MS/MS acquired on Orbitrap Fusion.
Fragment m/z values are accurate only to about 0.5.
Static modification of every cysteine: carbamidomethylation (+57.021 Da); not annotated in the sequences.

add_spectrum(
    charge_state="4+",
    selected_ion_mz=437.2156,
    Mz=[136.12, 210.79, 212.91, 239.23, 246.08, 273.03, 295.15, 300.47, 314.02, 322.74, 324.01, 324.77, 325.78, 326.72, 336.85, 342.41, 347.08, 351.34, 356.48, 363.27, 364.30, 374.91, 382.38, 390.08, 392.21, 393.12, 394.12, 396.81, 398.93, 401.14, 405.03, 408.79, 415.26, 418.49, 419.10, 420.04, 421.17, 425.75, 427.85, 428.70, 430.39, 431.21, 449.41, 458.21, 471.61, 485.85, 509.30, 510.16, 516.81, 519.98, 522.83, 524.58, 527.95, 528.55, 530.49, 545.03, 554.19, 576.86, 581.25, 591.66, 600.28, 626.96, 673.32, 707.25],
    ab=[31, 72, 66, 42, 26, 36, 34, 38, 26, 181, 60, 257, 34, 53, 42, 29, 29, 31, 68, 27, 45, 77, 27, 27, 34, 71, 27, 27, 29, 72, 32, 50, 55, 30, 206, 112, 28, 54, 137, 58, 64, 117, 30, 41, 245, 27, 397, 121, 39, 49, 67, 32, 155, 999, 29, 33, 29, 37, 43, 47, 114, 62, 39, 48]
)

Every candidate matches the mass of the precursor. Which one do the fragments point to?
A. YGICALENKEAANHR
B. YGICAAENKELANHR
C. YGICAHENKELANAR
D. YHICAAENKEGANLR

The answer is C, YGICAHENKELANAR. Matching b and y ions: 12 for A, 10 for B, 18 for C and 6 for D.

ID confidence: 99%
Interpreted peaks:
  246.08 y2
  431.21 y4
  471.61 y12+++
  509.30 y13+++
  528.55 y14+++ or b9-H2O++
  673.32 y6